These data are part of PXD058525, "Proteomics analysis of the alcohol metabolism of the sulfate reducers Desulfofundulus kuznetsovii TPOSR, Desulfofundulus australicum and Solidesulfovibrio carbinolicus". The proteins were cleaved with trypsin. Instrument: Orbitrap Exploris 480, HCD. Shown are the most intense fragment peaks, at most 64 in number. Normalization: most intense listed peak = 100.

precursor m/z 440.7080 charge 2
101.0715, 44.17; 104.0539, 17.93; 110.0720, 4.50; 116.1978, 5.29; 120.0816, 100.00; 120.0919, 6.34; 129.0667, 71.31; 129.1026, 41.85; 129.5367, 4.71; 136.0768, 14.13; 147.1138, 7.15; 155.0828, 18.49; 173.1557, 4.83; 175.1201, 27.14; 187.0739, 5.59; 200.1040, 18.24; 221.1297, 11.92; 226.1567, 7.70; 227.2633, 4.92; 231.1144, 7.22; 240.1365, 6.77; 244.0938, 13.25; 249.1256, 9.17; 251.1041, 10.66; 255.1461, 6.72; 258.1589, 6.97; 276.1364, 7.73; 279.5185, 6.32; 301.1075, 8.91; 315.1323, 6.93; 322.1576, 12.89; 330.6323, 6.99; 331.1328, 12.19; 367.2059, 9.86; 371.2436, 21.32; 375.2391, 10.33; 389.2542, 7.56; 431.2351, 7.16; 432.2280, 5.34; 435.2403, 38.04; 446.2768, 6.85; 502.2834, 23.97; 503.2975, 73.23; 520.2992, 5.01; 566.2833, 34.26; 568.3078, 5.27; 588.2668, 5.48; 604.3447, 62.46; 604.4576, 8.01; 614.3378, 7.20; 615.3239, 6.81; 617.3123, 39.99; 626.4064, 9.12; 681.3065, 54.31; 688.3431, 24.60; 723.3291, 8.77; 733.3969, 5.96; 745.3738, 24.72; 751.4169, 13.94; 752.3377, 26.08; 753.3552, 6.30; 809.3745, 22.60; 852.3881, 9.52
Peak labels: 175.1201 -> y1+ +R; 322.1576 -> y2+ +M(ox); 435.2403 -> y3+ +L; 566.2833 -> y4+ +M; 681.3065 -> y5+ +D; 809.3745 -> y7+ +GA; 129.0667 -> b2+ +AG; 200.1040 -> b3+ +A; 315.1323 -> b4+ +D; 258.1589 -> y2-CH4SO+; 371.2436 -> y3-CH4SO+; 502.2834 -> y4-CH4SO+; 617.3123 -> y5-CH4SO+; 745.3738 -> y7-CH4SO+; 101.0715 -> a2+; 244.0938 -> internal GAD; 104.0539 -> imm(M)
Best hit: AGADMLM(ox)R
Confidence: 0.99
Modified residues: oxidation on M7
Theoretical neutral mass: 879.3943 Da
Intensity explained: 43%
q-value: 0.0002